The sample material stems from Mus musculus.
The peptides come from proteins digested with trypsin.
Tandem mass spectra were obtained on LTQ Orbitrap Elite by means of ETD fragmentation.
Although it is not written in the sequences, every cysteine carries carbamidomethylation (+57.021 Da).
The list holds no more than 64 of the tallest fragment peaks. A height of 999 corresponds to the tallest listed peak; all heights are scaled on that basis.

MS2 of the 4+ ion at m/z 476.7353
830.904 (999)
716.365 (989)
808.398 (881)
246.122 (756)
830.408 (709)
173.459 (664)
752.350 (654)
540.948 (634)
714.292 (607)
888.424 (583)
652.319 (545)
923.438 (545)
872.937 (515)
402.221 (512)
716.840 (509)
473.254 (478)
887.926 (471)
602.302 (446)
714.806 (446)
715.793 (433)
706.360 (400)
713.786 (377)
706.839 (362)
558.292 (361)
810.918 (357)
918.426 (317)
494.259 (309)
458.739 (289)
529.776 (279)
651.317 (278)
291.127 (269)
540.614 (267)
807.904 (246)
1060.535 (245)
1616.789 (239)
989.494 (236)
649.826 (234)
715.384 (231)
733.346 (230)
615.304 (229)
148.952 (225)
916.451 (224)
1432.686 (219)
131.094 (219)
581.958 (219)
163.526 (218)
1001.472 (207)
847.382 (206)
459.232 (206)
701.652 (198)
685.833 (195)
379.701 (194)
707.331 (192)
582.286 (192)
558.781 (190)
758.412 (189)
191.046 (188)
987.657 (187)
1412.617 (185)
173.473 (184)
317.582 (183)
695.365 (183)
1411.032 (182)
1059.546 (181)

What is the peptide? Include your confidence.
#1 GSETLGGGGGGAAGTREARDK - almost certain

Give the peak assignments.
830.904 [c19^2 iso1], 246.122 [z2], 830.408 [c19^2], 752.350 [c18^2], 888.424 [c20^2 iso1], 652.319 [c16^2], 402.221 [z3], 716.840 [c17^2], 473.254 [z4], 887.926 [c20^2], 602.302 [z5], 558.292 [z11^2], 918.426 [c12], 494.259 [z9^2], 458.739 [z8^2], 529.776 [z10^2], 291.127 [c3], 807.904 [z18^2], 733.346 [c9], 615.304 [z13^2], 1432.686 [c17], 131.094 [z1], 581.958 [z19^3], 847.382 [c11], 379.701 [z6^2], 758.412 [z6], 1059.546 [z10+H]

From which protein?
Sodium- and chloride-dependent GABA transporter 3 (Slc6a11, P31650), residues 20 to 40.

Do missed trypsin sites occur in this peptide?
2, located after R16 and R19.